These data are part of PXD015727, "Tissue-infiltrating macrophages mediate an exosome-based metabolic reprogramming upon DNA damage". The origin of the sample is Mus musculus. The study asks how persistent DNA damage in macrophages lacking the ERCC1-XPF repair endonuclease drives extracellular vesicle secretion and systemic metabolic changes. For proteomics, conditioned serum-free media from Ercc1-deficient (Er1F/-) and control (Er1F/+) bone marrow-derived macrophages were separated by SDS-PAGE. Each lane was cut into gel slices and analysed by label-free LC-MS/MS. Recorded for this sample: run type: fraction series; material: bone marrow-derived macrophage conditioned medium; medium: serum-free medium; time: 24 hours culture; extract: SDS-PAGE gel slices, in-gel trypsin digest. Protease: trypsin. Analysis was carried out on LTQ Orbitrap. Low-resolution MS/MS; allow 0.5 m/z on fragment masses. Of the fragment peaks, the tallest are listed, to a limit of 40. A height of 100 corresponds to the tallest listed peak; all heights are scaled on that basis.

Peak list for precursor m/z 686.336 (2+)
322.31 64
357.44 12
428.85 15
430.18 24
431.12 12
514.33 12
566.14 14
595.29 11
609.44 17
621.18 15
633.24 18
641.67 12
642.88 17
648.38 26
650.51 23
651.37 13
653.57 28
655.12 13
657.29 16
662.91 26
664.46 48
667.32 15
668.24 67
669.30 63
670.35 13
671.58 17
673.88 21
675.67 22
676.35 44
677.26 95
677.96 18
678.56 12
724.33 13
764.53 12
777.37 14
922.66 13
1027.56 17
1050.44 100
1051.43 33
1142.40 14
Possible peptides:
1) TKDHLENPDFR (99%)
Elemental formula: C59H90N18O20
Share of listed intensity explained: 38%
Protein match: 1-phosphatidylinositol 4,5-bisphosphate phosphodiesterase gamma-2 (Plcg2, Q8CIH5)
Location: 943-953
Fragment ions:
322.31  y2
514.33  y8++
595.29  b5
648.38  y5
677.26  parent-H2O++
724.33  b6
777.37  y6
1027.56  y8
1050.44  b9
1051.43  b9 M+1
1142.40  y9